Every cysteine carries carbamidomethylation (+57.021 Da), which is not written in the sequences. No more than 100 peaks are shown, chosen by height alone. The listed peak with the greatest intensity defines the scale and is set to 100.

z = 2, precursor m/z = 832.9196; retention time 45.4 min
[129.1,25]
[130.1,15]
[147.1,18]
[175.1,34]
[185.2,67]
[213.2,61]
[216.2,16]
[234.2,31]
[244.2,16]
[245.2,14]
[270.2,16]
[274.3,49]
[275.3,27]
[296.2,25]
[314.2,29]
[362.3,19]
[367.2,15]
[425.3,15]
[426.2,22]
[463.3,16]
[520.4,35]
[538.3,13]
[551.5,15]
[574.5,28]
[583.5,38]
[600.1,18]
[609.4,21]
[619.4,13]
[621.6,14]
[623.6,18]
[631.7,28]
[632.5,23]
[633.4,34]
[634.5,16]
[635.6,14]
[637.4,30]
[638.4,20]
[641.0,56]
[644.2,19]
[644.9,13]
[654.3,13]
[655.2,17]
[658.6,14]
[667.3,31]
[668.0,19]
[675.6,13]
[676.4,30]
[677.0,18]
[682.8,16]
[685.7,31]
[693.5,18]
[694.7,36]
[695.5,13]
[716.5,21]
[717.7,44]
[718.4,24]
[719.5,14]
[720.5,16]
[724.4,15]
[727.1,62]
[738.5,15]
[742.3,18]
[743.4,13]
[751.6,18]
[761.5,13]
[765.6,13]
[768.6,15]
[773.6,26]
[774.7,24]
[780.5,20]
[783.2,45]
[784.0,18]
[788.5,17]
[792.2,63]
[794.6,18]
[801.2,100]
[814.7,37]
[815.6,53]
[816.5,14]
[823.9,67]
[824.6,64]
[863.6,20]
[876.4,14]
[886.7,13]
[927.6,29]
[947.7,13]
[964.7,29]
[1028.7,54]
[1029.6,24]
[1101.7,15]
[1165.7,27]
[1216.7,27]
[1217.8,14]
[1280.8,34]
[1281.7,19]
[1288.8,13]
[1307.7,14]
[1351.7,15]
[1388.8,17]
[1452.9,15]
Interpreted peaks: 823.9 precursor-H2O²⁺; 185.2 a2; 727.1 y13²⁺; 213.2 b2; 641.0 y11²⁺; 1028.7 y9; 583.5 y10²⁺; 520.4 y5; 1280.8 y11; 633.4 y6; 234.2 y2; 637.4 b6; 676.4 y12²⁺; 314.2 b3; 927.6 y8; 1165.7 y10; 129.1 y1-H2O; 296.2 b3-H2O; 1029.6 y9 iso1; 609.4 a6; 780.5 y7; 1281.7 y11 iso1; 362.3 y3; 147.1 y1; 720.5 b7-H2O; 216.2 y2-H2O; 634.5 y6 iso1; 463.3 y4; 367.2 b4-H2O; 738.5 b7; 1351.7 y12; 619.4 b6-H2O
Proposed peptide: VLTAN[+0.9840]HTFM[+15.9949]LGTQSK, probability 99%
Formula: C72H117N19O24S; Calculated mass: 1663.8240 Da; Mass error: +0.4 ppm; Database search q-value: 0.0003; Protein: Eukaryotic porin, putative (TGME49_218280, A0A125YIH2); Position in protein: 191-205; Protein's organism: Toxoplasma gondii; Precursor neutral mass: 1663.825 Da; Residues whose order the peaks leave open: V1-L2

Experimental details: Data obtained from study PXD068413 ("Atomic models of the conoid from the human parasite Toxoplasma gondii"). Sample from Toxoplasma gondii. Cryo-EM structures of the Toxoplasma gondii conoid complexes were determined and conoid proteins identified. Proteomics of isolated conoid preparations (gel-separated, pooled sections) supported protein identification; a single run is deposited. Proteins were subjected to digestion with trypsin. Measurements were performed with Orbitrap Eclipse as the instrument. MS2 resolution: low (0.5 m/z tolerance).